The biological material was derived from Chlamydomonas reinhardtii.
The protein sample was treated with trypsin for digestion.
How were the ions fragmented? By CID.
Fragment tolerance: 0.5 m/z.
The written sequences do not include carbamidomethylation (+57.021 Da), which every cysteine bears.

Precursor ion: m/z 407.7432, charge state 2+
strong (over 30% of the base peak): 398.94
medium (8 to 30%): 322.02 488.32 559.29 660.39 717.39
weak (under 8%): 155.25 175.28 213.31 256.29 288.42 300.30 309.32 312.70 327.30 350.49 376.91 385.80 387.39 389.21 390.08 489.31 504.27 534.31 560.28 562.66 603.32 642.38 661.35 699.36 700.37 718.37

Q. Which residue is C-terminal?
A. Arginine (R).

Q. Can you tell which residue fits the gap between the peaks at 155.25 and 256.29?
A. The distance between the peaks is 101.04, which fits the residue mass of threonine (T), 101.05.

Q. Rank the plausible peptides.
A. {"PGTATVLR": 0.99}

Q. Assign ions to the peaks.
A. 398.94 precursor-18(2+), 322.02 y6-18(2+), 488.32 y4, 717.39 y7, 660.39 y6, 559.29 y5, 718.37 y7+i, 387.39 y3, 661.35 y6+i, 256.29 b3, 489.31 y4+i, 155.25 b2, 309.32 b4-18, 327.30 b4, 560.28 y5+i, 175.28 y1

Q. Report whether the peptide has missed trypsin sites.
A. None were missed.